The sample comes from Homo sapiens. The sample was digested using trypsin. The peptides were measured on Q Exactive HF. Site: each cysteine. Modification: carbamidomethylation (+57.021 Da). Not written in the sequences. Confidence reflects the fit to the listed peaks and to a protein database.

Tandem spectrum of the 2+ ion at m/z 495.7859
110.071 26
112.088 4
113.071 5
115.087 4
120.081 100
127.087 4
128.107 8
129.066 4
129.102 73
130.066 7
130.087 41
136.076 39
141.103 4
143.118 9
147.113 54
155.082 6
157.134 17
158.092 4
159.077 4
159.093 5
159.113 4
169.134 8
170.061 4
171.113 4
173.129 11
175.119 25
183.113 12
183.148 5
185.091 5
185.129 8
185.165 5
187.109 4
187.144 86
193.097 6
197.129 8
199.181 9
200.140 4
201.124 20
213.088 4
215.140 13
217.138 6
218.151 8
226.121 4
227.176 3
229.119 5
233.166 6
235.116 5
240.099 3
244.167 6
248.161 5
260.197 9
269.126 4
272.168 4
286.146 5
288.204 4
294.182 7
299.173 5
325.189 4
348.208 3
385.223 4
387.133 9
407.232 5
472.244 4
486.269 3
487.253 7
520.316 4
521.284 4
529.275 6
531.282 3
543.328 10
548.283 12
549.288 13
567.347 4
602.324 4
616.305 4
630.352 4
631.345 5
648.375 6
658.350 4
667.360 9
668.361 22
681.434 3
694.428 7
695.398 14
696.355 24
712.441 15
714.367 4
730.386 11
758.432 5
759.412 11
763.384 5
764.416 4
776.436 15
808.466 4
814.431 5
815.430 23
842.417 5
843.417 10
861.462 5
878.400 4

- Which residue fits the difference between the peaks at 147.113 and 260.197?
  A gap of 113.084 fits leucine or isoleucine (L/I), residue mass 113.084.

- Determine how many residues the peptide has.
  Its length is 8 residues.

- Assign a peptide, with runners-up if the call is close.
  TLQQM[+15.9949]LLK
Reliability: very high, 98%
Close rivals: n/a

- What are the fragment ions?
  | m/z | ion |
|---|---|
| 147.113 | y1+ |
| 260.197 | y2+ |
| 520.316 | y4+ |
| 648.375 | y5+ |
| 776.436 | y6+ |
| 215.140 | b2+ |
| 129.102 | y1-H2O+ |
| 130.087 | y1-NH3+ |
| 631.345 | y5-NH3+ |
| 712.441 | y6-CH4SO+ |
| 759.412 | y6-NH3+ |
| 197.129 | b2-H2O+ |
| 325.189 | b3-H2O+ |
| 187.144 | a2+ |